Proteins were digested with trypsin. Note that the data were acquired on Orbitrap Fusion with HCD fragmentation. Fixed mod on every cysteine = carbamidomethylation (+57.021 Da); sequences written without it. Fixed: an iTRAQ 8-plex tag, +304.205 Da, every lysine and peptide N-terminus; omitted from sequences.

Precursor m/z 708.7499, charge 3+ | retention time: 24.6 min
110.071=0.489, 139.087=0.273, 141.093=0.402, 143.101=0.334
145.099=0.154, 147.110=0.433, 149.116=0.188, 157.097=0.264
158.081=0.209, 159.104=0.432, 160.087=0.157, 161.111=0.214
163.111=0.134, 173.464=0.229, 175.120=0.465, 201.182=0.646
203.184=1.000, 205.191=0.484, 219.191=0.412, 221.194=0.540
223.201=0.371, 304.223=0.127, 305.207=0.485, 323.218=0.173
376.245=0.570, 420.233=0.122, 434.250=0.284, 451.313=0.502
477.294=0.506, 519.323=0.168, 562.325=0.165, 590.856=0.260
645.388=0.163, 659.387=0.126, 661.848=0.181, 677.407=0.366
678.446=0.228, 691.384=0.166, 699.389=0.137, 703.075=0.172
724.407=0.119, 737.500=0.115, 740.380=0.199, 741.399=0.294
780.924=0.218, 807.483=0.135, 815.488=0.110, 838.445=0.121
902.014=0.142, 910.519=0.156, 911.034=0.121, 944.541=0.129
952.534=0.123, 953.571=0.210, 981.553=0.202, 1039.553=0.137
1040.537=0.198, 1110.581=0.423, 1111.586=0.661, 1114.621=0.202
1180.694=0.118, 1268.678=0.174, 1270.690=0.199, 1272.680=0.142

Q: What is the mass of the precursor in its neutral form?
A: Neutral mass = 3 × (m/z − 1.00728) = 2123.228 Da.

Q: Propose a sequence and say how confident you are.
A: KTDLNHENLK
Match confidence: very strong
Other possibilities: -

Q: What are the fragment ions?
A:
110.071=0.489 H immonium, 139.087=0.273 unknown, 141.093=0.402 unknown, 143.101=0.334 unknown
145.099=0.154 unknown, 147.110=0.433 unknown, 149.116=0.188 unknown, 157.097=0.264 unknown
158.081=0.209 unknown, 159.104=0.432 unknown, 160.087=0.157 unknown, 161.111=0.214 unknown
163.111=0.134 unknown, 173.464=0.229 unknown, 175.120=0.465 unknown, 201.182=0.646 unknown
203.184=1.000 unknown, 205.191=0.484 unknown, 219.191=0.412 unknown, 221.194=0.540 unknown
223.201=0.371 unknown, 304.223=0.127 unknown, 305.207=0.485 unknown, 323.218=0.173 unknown
376.245=0.570 unknown, 420.233=0.122 unknown, 434.250=0.284 unknown, 451.313=0.502 y1
477.294=0.506 b3^2, 519.323=0.168 unknown, 562.325=0.165 unknown, 590.856=0.260 b5^2
645.388=0.163 unknown, 659.387=0.126 b6^2, 661.848=0.181 unknown, 677.407=0.366 unknown
678.446=0.228 y3, 691.384=0.166 unknown, 699.389=0.137 unknown, 703.075=0.172 p-NH3^3
724.407=0.119 unknown, 737.500=0.115 b1, 740.380=0.199 unknown, 741.399=0.294 unknown
780.924=0.218 b8^2, 807.483=0.135 y4, 815.488=0.110 unknown, 838.445=0.121 unknown
902.014=0.142 unknown, 910.519=0.156 unknown, 911.034=0.121 unknown, 944.541=0.129 y5
952.534=0.123 unknown, 953.571=0.210 b3, 981.553=0.202 unknown, 1039.553=0.137 unknown
1040.537=0.198 unknown, 1110.581=0.423 unknown, 1111.586=0.661 unknown, 1114.621=0.202 unknown
1180.694=0.118 b5, 1268.678=0.174 y8-H2O, 1270.690=0.199 unknown, 1272.680=0.142 unknown

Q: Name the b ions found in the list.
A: b1, b3, b5, b6 and b8.

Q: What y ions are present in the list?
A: y1, y3, y4 and y5.